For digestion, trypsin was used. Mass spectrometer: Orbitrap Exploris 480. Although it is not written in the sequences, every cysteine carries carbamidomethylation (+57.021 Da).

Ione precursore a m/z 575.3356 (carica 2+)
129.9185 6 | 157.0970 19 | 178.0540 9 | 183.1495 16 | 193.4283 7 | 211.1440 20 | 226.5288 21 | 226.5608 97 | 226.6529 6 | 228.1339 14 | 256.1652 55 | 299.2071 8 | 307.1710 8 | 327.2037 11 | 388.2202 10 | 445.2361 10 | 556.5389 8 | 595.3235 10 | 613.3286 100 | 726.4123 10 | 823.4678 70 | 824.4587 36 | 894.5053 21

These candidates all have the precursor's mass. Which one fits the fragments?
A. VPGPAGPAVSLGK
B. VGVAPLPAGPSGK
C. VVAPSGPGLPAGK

B.

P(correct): 99%
Ion assignments:
| m/z | ion |
|---|---|
| 157.10 | b2 |
| 183.15 | int PL-CO |
| 211.14 | int PL |
| 228.13 | int GVA |
| 256.17 | b3 |
| 299.21 | a4 |
| 307.17 | y7^2+ |
| 327.20 | b4 |
| 388.22 | y4 |
| 445.24 | y5 |
| 595.32 | y7-H2O |
| 613.33 | y7 |
| 726.41 | y8 |
| 823.47 | y9 |
| 894.51 | y10 |